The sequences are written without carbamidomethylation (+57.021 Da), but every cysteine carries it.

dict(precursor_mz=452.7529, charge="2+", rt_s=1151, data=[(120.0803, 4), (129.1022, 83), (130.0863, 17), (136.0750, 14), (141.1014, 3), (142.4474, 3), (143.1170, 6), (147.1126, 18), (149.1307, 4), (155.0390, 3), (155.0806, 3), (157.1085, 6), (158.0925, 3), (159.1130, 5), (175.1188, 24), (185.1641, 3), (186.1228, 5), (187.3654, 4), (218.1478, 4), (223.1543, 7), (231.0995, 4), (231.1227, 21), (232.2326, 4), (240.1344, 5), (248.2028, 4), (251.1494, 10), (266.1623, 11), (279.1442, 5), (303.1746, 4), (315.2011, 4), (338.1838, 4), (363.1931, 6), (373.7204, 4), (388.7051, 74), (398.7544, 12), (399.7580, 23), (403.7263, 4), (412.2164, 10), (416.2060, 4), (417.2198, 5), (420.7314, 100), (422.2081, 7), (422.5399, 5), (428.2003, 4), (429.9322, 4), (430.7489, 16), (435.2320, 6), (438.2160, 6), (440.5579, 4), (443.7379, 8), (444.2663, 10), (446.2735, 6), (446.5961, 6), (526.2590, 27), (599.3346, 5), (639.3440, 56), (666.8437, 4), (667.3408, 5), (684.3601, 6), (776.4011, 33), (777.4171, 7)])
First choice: KHLYSTR
P(correct): 95%
Close rivals: n/a
Modified residues: none
Chemical formula: C40H65N13O11
Matched intensity: 33%
Backbone bonds with an ion: 5 of 6
Taxon: Homo sapiens
Neutral mass: 903.491 Da
Residues the ladder does not order: S5-T6
Explained peaks: 175.1188 is y1 | 363.1931 is y3 | 526.2590 is y4 | 639.3440 is y5 | 776.4011 is y6 | 388.7051 is y6 2+ | 266.1623 is b2 | 157.1085 is y1-H2O | 158.0925 is y1-NH3 | 136.0750 is immonium Y

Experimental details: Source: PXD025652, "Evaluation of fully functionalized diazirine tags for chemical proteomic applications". In terms of species, the sample is from Homo sapiens. The proteins underwent trypsin digestion. The instrument in this experiment was Orbitrap Fusion Lumos; ions were fragmented by HCD.